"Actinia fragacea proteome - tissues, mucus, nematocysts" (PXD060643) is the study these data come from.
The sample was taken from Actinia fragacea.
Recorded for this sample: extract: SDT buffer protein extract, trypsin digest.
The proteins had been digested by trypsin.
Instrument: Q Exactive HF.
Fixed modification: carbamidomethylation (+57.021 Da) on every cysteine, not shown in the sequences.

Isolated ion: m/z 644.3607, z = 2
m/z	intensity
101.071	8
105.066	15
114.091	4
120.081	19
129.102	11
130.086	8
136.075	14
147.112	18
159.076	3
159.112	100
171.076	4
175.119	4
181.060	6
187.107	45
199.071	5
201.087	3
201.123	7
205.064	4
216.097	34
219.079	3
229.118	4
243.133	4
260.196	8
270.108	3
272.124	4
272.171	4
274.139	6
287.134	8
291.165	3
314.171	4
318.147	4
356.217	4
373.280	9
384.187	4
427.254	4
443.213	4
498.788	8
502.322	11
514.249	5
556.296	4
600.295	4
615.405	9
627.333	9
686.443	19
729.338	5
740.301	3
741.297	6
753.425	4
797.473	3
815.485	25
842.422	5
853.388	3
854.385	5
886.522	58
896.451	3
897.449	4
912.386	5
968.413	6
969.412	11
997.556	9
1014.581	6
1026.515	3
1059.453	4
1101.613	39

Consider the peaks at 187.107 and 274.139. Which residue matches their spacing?
The separation is 87.032, consistent with serine (S) at residue mass 87.032.

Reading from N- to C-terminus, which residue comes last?
Residue: lysine (K).

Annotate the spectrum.
y1 147.112, y2 260.196, y3 373.280, y4 502.322, y5 615.405, y6 686.443, y7 815.485, y8 886.522, y9 1014.581, y10 1101.613, b2 187.107, b3 274.139, y1-H2O 129.102, y1-NH3 130.086, y7-H2O 797.473, y9-NH3 997.556, y9-H2O(2+) 498.788, b4-H2O 384.187, a2 159.112, int(AE) 201.087, int(SQ) 216.097, int(LE) 243.133, int(AEA) 272.124, int(SQA) 287.134, int(EAL) 314.171, int(LEL) 356.217, int(ALEL) 427.254, int(EALE) 443.213, imm(Q) 101.071

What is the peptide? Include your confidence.
SVSQAEALELIK (near certain)

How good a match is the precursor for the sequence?
The calculated m/z is 644.3614, so the error is -1.0 ppm.

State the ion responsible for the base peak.
The annotation at m/z 159.112 is a2, which stands for the first 2 residues (SV), charge 1+, minus CO.

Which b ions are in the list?
b2 and b3.